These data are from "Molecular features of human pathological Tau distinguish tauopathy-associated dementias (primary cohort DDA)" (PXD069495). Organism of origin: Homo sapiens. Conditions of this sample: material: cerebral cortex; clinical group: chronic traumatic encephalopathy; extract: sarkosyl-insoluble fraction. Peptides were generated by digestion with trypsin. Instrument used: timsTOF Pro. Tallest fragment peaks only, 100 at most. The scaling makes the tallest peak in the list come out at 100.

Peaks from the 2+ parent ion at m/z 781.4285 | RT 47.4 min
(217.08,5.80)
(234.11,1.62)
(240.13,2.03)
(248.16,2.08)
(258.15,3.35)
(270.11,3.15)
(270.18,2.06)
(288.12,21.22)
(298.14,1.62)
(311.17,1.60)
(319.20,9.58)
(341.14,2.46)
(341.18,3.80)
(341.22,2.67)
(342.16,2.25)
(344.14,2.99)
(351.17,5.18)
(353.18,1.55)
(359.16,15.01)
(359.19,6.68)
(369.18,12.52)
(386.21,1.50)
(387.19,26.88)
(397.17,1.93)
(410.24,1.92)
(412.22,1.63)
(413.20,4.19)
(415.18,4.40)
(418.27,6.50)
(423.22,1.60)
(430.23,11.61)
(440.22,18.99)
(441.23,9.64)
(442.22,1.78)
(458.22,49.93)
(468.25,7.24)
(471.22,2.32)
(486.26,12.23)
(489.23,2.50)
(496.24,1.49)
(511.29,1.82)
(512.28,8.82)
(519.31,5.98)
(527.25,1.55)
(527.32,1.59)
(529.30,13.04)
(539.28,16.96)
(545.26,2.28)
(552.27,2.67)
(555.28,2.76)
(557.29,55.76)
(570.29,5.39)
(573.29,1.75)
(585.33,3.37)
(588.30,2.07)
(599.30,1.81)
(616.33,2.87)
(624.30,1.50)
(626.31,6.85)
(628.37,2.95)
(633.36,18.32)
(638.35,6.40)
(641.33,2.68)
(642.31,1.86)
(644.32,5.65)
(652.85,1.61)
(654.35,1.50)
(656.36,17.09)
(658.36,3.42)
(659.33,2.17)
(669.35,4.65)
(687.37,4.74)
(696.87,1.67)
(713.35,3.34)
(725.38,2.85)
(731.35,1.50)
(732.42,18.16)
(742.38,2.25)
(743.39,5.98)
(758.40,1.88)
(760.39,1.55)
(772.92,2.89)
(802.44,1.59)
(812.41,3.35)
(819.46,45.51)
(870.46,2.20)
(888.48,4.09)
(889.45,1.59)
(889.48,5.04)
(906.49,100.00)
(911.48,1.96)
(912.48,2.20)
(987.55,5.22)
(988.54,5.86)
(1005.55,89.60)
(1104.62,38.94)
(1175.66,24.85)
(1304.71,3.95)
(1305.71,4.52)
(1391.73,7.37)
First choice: AVSEAVVSSVNTVATK
Confidence: high
Lower-ranked matches: none
Mods: none
Theoretical neutral mass: 1560.8359 Da
Share of listed intensity explained: 79%
Backbone bonds with an ion: 13 of 15
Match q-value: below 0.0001
Neutral mass: 1560.842 Da
Annotation:
906.49 y9
1005.55 y10
557.29 b6
458.22 b5
819.46 y8
1104.62 y11
387.19 b4
1175.66 y12
288.12 internal-SEA
440.22 b5-18
633.36 y6
732.42 y7
656.36 b7
539.28 b6-18
529.30 a6
369.18 b4-18
430.23 a5
319.20 y3
1391.73 y14
359.19 a4
418.27 y4
638.35 b7-18
519.31 y5
743.39 b8
988.54 y10-17
217.08 internal-SE
987.55 y10-18
687.37 y14-18^2
1305.71 y13 iso1
888.48 y9-18
1304.71 y13
258.15 b3
812.41 b9-18
628.37 a7
772.92 p-17^2
616.33 y6-17
725.38 b8-18
912.48 b10-18 iso1
248.16 y2
270.18 internal-AVV
240.13 b3-18
911.48 b10-18
410.24 y8^2
652.85 y13^2
802.44 y8-17
889.45 y9-17